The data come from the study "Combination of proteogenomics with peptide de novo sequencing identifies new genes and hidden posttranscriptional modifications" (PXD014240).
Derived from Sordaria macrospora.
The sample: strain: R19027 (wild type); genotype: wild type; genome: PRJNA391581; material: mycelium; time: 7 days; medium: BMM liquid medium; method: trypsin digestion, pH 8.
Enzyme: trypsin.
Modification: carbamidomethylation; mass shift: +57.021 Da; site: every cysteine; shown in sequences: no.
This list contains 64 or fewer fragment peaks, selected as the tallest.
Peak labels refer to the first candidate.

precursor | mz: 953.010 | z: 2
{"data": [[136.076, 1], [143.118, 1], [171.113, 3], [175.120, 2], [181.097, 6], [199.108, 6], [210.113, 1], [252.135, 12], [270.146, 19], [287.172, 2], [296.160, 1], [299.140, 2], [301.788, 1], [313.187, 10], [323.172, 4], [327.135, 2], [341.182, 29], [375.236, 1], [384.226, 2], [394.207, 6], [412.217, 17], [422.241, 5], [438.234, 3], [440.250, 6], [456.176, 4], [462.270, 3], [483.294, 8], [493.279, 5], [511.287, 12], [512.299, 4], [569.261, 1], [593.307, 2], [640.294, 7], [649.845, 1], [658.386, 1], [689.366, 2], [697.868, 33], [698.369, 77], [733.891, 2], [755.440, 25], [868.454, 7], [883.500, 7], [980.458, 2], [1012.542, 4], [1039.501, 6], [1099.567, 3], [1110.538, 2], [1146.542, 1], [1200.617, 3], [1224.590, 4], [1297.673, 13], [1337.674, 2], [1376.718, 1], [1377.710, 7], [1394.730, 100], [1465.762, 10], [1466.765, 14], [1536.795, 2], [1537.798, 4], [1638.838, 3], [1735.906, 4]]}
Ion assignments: 175.120 y1 +R | 375.236 y3 +SL | 462.270 y4 +S | 658.386 y6 +PV | 755.440 y7 +P | 883.500 y8 +Q | 1012.542 y9 +E | 1099.567 y10 +S | 1200.617 y11 +T | 1297.673 y12 +P | 1394.730 y13 +P | 697.868 y13^2+ | 1465.762 y14 +A | 1536.795 y15 +A | 171.113 b2 +AV | 440.250 b5 +PTA | 511.287 b6 +A | 1376.718 y13-18 | 1377.710 y13-17 | 422.241 b5-18 | 493.279 b6-18 | 143.118 a2 | 483.294 a6 | 181.097 internal PT-18 | 199.108 internal PT | 252.135 internal PTA-18 | 270.146 internal PTA | 296.160 internal PPT | 323.172 internal QPP | 341.182 internal PTAA | 438.234 internal PTAAP | 640.294 internal PPTSEQ | 1466.765 y14 M+1 | 1537.798 y15 M+1
Best candidate: AVPTAAPPTSEQPPVSSLR
Probability: 99%
Chemical formula: C83H137N23O28
Theoretical neutral mass: 1904.0003 Da
Intensity explained: 68%
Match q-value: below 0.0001
Taxon: Sordaria macrospora
Observed mass: 1904.005 Da